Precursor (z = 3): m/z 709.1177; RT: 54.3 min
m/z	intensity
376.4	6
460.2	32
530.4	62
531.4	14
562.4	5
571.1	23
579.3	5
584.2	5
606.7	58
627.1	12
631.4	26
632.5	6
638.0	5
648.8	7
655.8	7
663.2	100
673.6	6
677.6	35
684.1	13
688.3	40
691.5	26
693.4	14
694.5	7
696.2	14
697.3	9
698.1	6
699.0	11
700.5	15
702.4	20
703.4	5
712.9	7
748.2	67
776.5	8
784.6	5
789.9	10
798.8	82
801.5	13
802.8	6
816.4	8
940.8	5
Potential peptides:
* [+229.1629]-K[+229.1629]GATPGK[+42.0106]ALVATPGK[+229.1629] (secure)
Modified residues: a TMT 6/10/11-plex tag on the N-terminus, a TMT 6/10/11-plex tag on K1, acetylation on K7 and a TMT 6/10/11-plex tag on K15
Error: +3.5 ppm
Neutral mass: 2124.331 Da
Residues whose order the peaks leave open: K1-T4, P5-K7, A8-L9, P13-G14
Fragment assignments: y1 = 376.4, y3 = 530.4, y4 = 631.4, y5 = 702.4, y6 = 801.5, b4 = 816.4, b7²⁺ = 571.1, b9²⁺ = 663.2, b10²⁺ = 712.9, b11²⁺ = 748.2, b12²⁺ = 798.8, b8²⁺ or y10²⁺ = 606.7, y3+i = 531.4, y4+i = 632.5, y5+i = 703.4

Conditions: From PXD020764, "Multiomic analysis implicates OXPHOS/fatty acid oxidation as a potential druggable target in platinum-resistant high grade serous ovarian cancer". Sample organism: Homo sapiens. Protease: trypsin. Precursors were fragmented using CID; instrument: Orbitrap Fusion. MS2 resolution: low (0.5 m/z tolerance).